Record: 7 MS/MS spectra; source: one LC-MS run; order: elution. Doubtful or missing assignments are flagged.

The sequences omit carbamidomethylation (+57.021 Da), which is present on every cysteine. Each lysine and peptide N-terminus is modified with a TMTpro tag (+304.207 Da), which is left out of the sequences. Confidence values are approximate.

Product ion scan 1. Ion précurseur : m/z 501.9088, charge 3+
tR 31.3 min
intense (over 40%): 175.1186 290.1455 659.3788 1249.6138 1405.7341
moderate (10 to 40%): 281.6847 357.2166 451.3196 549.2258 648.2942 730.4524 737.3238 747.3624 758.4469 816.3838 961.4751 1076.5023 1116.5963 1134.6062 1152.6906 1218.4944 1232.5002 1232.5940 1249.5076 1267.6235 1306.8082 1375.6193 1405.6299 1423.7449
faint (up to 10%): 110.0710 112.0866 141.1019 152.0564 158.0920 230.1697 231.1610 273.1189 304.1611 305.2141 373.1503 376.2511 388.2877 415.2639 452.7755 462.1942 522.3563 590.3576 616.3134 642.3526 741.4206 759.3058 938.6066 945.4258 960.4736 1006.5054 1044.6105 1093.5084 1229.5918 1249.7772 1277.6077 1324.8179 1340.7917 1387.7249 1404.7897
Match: RES(ph)VVSGDDR (confidence 0.99)
Mods: phosphorylation on S3
Formula: C51[13C]7H100N17[15N]2O25P
Source protein: Microtubule-associated protein 1B (Map1b, P14873)
Position in protein: 987-996
Organism: Mus musculus
Stretches of unproven order: G7-D8
Fragment assignments: 175.1186 [y1], 290.1455 [y2], 462.1942 [y4], 549.2258 [y5], 648.2942 [y6], 747.3624 [y7], 231.1610 [b1 2+], 590.3576 [b2], 158.0920 [y1-NH3], 273.1189 [y2-NH3], 816.3838 [y8-H3PO4], 945.4258 [y9-H3PO4], 659.3788 [b3-H3PO4], 758.4469 [b4-H3PO4], 1116.5963 [b8-H3PO4], 616.3134 [b9-H3PO4 2+], 112.0866 [imm R-NH3], 305.2141 [whole tag]

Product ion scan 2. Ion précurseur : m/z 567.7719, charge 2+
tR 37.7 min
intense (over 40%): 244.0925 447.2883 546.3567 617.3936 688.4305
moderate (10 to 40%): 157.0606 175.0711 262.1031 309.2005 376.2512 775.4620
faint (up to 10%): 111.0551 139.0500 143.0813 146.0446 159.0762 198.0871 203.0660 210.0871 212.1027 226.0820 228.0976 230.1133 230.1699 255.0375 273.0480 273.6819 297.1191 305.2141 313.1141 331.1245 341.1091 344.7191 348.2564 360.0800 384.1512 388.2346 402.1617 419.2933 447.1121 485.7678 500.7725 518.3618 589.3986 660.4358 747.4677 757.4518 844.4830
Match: AAVAASSS(ph)S (confidence 0.75); alternatively AAVAASSSS(ph) (confidence 0.25)
Too few site-determining ions to place the modification firmly.
Fragment assignments (top candidate): 273.0480 [y2], 360.0800 [y3], 447.1121 [y4], 376.2512 [b1], 447.2883 [b2], 546.3567 [b3], 617.3936 [b4], 688.4305 [b5], 775.4620 [b6], 175.0711 [y2-H3PO4], 255.0375 [y2-H2O], 262.1031 [y3-H3PO4], 757.4518 [b6-H2O], 844.4830 [b7-H2O], 348.2564 [a1], 419.2933 [a2], 518.3618 [a3], 589.3986 [a4], 660.4358 [a5], 747.4677 [a6], 143.0813 [int. AA], 159.0762 [int. AS], 212.1027 [int. AAS-H2O], 230.1133 [int. AAS], 305.2141 [whole tag]

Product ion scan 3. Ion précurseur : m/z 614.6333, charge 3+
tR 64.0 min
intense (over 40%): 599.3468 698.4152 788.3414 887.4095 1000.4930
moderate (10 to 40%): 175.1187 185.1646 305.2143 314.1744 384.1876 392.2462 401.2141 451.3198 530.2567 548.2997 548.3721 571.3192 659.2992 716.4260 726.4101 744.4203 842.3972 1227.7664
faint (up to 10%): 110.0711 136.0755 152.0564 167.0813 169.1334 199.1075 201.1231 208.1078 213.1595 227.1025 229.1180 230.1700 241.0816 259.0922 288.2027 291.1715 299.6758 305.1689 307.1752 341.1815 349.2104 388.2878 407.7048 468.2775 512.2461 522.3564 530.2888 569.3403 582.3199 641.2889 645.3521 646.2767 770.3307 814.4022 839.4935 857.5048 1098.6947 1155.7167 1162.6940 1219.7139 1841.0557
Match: SSS(ph)PVLVEEEPER (confidence 0.75); alternatively SS(ph)SPVLVEEEPER (confidence 0.20)
Too few site-determining ions to place the modification firmly.
Source protein: Phosphatase and actin regulator 4 (Phactr4, Q501J7)
Position in protein: 116-128
Organism: Mus musculus
Fragment assignments (top candidate): 175.1187 [y1], 401.2141 [y3], 530.2567 [y4], 659.2992 [y5], 788.3414 [y6], 887.4095 [y7], 1000.4930 [y8], 392.2462 [b1], 646.2767 [b3], 842.3972 [b5], 384.1876 [y3-NH3], 512.2461 [y4-H2O], 641.2889 [y5-H2O], 770.3307 [y6-H2O], 548.2997 [b3-H3PO4], 645.3521 [b4-H3PO4], 744.4203 [b5-H3PO4], 857.5048 [b6-H3PO4], 814.4022 [a5], 185.1646 [int. VL-CO], 199.1075 [int. EP-CO], 201.1231 [int. VE-CO], 213.1595 [int. VL], 227.1025 [int. EP], 229.1180 [int. VE], 241.0816 [int. EE-H2O], 259.0922 [int. EE], 305.2143 [whole tag]

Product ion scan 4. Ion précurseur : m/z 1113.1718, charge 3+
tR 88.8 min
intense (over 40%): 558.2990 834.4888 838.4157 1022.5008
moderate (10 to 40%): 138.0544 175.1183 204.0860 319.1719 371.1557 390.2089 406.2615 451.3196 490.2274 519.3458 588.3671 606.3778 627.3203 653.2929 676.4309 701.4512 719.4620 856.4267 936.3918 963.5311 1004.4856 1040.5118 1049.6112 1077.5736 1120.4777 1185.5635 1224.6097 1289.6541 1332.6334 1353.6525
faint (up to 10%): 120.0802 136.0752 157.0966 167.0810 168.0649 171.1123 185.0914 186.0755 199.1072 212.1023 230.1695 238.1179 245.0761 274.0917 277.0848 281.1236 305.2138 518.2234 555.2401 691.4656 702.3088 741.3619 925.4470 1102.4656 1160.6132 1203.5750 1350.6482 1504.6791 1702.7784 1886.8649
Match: TISIDENM(ox)EPSPTGDFYPSPNS(ph)PAAGSR (confidence 0.99)
Mods: oxidation on M8 and phosphorylation on S22
Formula: C133[13C]7H215N34[15N]2O54PS
Stretches of unproven order: P10-Y17, P18-S19, P20-S22, P23-A24, G26-S27
Fragment assignments: 175.1183 [y1], 319.1719 [y3], 390.2089 [y4], 558.2990 [y6], 936.3918 [y9], 1120.4777 [y11], 406.2615 [b1], 519.3458 [b2], 606.3778 [b3], 719.4620 [b4], 834.4888 [b5], 963.5311 [b6], 1077.5736 [b7], 1224.6097 [b8], 1353.6525 [b9], 627.3203 [y7-H3PO4], 741.3619 [y8-H3PO4], 838.4157 [y9-H3PO4], 925.4470 [y10-H3PO4], 1022.5008 [y11-H3PO4], 1102.4656 [y11-H2O], 1185.5635 [y12-H3PO4], 1332.6334 [y13-H3PO4], 1504.6791 [y15-H3PO4], 1702.7784 [y17-H3PO4], 1886.8649 [y19-H3PO4], 588.3671 [b3-H2O], 701.4512 [b4-H2O], 1160.6132 [b8-CH4SO], 1289.6541 [b9-CH4SO], 691.4656 [a4], 157.0966 [int. PS-CO], 167.0810 [int. PS-H2O], 171.1123 [int. PT-CO], 185.0914 [int. PS], 199.1072 [int. PT], 212.1023 [int. PN], 245.0761 [int. DE], 277.0848 [int. M(ox)E], 371.1557 [int. PTGD], 518.2234 [int. PTGDF], 555.2401 [int. PSPTGD], 120.0802 [imm F], 136.0752 [imm Y], 305.2138 [whole tag]

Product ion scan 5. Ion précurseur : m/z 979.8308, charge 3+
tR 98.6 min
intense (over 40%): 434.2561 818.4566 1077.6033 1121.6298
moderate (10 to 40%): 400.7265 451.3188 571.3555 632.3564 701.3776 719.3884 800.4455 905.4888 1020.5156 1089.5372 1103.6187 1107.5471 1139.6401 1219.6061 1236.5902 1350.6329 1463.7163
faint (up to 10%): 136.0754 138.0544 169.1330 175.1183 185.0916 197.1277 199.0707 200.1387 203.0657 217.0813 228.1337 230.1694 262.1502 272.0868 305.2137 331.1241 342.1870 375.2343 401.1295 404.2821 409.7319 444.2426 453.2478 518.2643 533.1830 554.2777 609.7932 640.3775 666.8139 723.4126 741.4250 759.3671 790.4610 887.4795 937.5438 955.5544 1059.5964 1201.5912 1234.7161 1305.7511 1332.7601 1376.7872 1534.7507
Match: EPTSVSDSENIAAIPSPVTS(ph)PVLSR (confidence 0.95)
Mods: phosphorylation on S20
Formula: C117[13C]7H207N30[15N]2O47P
Source protein: Phospholipase DDHD1 (Ddhd1, Q80YA3)
Position in protein: 355-379
Organism: Mus musculus
Stretches of unproven order: P2-T3, A13-I14, P15-S16, P17-S20, P21-V22
Fragment assignments: 175.1183 [y1], 262.1502 [y2], 375.2343 [y3], 571.3555 [y5], 518.2643 [y9 2+], 1219.6061 [y11], 434.2561 [b1], 632.3564 [b3], 719.3884 [b4], 818.4566 [b5], 905.4888 [b6], 1020.5156 [b7], 1107.5471 [b8], 1236.5902 [b9], 1350.6329 [b10], 1463.7163 [b11], 1534.7507 [b12], 640.3775 [y6-H3PO4], 741.4250 [y7-H3PO4], 937.5438 [y9-H3PO4], 1121.6298 [y11-H3PO4], 1201.5912 [y11-H2O], 1234.7161 [y12-H3PO4], 1305.7511 [y13-H3PO4], 1376.7872 [y14-H3PO4], 701.3776 [b4-H2O], 800.4455 [b5-H2O], 887.4795 [b6-H2O], 1089.5372 [b8-H2O], 790.4610 [a5], 169.1330 [int. PV-CO], 185.0916 [int. PS], 197.1277 [int. PV], 199.0707 [int. SE-H2O], 200.1387 [int. NI-CO], 203.0657 [int. SD], 217.0813 [int. SE], 228.1337 [int. NI], 331.1241 [int. SEN], 305.2137 [whole tag]

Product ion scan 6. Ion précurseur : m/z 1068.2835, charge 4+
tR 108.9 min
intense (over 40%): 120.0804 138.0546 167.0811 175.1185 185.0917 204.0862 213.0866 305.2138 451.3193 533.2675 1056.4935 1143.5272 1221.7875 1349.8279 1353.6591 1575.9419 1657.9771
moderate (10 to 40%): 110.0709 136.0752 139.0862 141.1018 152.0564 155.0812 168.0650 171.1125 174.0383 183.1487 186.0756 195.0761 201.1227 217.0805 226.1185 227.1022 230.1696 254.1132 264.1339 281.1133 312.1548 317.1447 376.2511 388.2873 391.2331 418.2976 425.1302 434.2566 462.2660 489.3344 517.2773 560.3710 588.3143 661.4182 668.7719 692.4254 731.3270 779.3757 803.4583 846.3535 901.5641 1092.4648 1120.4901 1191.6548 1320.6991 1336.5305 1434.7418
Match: LAALKDEPQTVPDVPSFGDSPPLS(ph)PIDM(ox)DTQER (confidence 0.40); alternatively LAALKDEPQTVPDVPSFGDS(ph)PPLSPIDM(ox)DTQER (confidence 0.15); alternatively something else (confidence 0.45)
Too few site-determining ions to place the modification firmly.
Fragment assignments (top candidate): 175.1185 [y1], 533.2675 [y4], 1120.4901 [y9], 418.2976 [b1], 489.3344 [b2], 560.3710 [b3], 1349.8279 [b7], 731.3270 [y6-CH4SO], 846.3535 [y7-CH4SO], 1056.4935 [y9-CH4SO], 1657.9771 [b10-H2O], 312.1548 [int. VPD], 661.4182 [int. LKD], 120.0804 [imm F], 305.2138 [whole tag]

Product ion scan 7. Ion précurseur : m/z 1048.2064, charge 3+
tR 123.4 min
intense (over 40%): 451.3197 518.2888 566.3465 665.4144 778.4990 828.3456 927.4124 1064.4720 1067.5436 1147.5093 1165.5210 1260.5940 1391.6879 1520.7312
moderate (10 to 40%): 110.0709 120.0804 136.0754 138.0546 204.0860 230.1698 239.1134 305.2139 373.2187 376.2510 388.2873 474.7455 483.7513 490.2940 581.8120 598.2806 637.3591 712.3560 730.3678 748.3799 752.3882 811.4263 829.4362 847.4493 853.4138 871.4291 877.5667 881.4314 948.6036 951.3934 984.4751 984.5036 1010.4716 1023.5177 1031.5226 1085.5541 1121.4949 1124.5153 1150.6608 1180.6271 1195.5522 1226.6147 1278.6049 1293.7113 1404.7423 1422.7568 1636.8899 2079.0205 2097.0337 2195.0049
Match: GSS(ph)PDVHTLLEITEESDAVLVDK (confidence 0.85); alternatively GS(ph)SPDVHTLLEITEESDAVLVDK (confidence 0.15)
Too few site-determining ions to place the modification firmly.
Mods: phosphorylation on S3
Formula: C121[13C]14H223N28[15N]4O50P
Source protein: Caveolae-associated protein 1 (Cavin1, O54724)
Position in protein: 366-388
Organism: Mus musculus
Stretches of unproven order: G1-D5, I12-E15, S16-D17
Fragment assignments (top candidate): 451.3197 [y1], 566.3465 [y2], 665.4144 [y3], 778.4990 [y4], 877.5667 [y5], 948.6036 [y6], 1150.6608 [y8], 828.3456 [b5], 927.4124 [b6], 1064.4720 [b7], 1165.5210 [b8], 1278.6049 [b9], 1391.6879 [b10], 1520.7312 [b11], 2195.0049 [b17], 518.2888 [b3-H3PO4], 730.3678 [b5-H3PO4], 829.4362 [b6-H3PO4], 483.7513 [b7-H3PO4 2+], 1067.5436 [b8-H3PO4], 1147.5093 [b8-H2O], 1180.6271 [b9-H3PO4], 1260.5940 [b9-H2O], 1293.7113 [b10-H3PO4], 1422.7568 [b11-H3PO4], 1636.8899 [b13-H3PO4], 2097.0337 [b17-H3PO4], 1124.5153 [b18-H2O 2+], 239.1134 [int. HT], 110.0709 [imm H], 305.2139 [whole tag]

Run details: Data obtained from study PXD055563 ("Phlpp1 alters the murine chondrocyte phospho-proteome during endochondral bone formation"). Sample species: Mus musculus. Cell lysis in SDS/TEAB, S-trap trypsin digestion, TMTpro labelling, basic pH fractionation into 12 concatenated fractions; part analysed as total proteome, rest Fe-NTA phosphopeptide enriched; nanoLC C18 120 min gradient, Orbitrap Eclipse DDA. Sample conditions: material: chondrocytes; extract: phosphopeptide enriched (Fe-NTA); fraction: 02. Protein cleavage by trypsin.